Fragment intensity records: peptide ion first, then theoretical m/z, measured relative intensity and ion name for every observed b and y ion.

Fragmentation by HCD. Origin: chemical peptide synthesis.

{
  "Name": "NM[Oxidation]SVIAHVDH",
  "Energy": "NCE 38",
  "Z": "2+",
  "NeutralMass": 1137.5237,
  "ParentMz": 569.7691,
  "msms": {"156.077": [100, "y1"], "262.086": [16, "b2"], "271.104": [14, "y2"], "346.180": [3, "y6²⁺"], "349.118": [3, "b3"], "370.172": [9, "y3"], "507.231": [8, "y4"], "578.268": [12, "y5"], "691.352": [9, "y6"], "790.421": [3, "y7"], "877.453": [3, "y8"]}
}

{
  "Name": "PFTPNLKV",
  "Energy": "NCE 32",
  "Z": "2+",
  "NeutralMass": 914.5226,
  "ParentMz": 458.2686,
  "msms": {"118.086": [30, "y1"], "245.128": [98, "b2"], "246.181": [63, "y2"], "285.684": [7, "y5²⁺"], "346.176": [58, "b3"], "359.265": [21, "y3"], "399.729": [10, "b7²⁺"], "473.308": [8, "y4"], "557.272": [32, "b5"], "570.361": [100, "y5"], "670.356": [21, "b6"], "671.409": [64, "y6"], "818.477": [46, "y7"]}
}

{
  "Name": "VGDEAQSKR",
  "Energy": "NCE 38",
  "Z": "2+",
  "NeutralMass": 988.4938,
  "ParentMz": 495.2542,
  "msms": {"157.097": [17, "b2"], "175.119": [65, "y1"], "259.656": [2, "y4²⁺"], "272.124": [24, "b3"], "295.174": [8, "y5²⁺"], "303.214": [5, "y2"], "359.696": [13, "y6²⁺"], "390.246": [34, "y3"], "401.167": [3, "b4"], "417.209": [15, "y7²⁺"], "445.720": [44, "y8²⁺"], "518.305": [34, "y4"], "589.342": [61, "y5"], "718.384": [37, "y6"], "833.411": [43, "y7"], "890.433": [100, "y8"]}
}